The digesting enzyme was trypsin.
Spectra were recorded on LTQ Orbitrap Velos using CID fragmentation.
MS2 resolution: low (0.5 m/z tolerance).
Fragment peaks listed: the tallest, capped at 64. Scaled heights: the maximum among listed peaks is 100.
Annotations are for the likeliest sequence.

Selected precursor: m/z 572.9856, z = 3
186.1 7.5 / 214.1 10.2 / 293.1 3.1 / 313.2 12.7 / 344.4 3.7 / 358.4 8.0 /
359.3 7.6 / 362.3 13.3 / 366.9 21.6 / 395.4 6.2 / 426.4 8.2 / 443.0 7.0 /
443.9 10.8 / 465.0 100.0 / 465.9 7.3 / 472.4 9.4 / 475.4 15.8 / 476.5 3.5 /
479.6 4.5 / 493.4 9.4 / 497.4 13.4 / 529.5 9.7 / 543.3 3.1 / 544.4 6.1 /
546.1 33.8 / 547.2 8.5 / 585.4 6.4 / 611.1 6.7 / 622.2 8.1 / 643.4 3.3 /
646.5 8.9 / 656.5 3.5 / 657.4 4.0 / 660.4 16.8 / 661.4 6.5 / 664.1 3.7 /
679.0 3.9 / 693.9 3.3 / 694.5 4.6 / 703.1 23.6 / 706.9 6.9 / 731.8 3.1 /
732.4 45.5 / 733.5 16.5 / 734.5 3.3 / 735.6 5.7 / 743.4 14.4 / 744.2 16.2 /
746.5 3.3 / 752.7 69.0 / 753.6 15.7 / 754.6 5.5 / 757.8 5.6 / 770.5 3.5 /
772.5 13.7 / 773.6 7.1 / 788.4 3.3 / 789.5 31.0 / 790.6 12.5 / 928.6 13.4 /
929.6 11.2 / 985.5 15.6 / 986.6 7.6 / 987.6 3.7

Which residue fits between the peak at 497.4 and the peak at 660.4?
The two peaks differ by 163.0; this matches tyrosine (Y), residue mass 163.1.

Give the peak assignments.
362.3  y4
475.4  y5 +I
732.4  y7 +WA
366.9  y7^2+
928.6  y9 +PV
465.0  y9^2+
529.5  y10^2+ +E
611.1  y11^2+ +Y
646.5  y12^2+ +A
703.1  y13^2+ +I
752.7  y14^2+ +V
214.1  b2 +NV
313.2  b3 +V
426.4  b4 +I
497.4  b5 +A
660.4  b6 +Y
789.5  b7 +E
443.9  b8^2+ +P
985.5  b9 +V
493.4  b9^2+
622.2  b11^2+ +WA
706.9  b13^2+ +IG
743.4  y14-H2O^2+
643.4  b6-NH3
476.5  y5 isotope
661.4  b6 isotope
733.5  y7 isotope
790.6  b7 isotope
986.6  b9 isotope

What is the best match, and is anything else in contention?
1) NVVIAYEPVWAIGTGK: secure

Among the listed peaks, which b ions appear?
b2, b3, b4, b5, b6, b7, b8, b9, b11 and b13.

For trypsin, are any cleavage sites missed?
It has none.

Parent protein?
Triosephosphate isomerase (Q6VEG6), residues 164 to 179.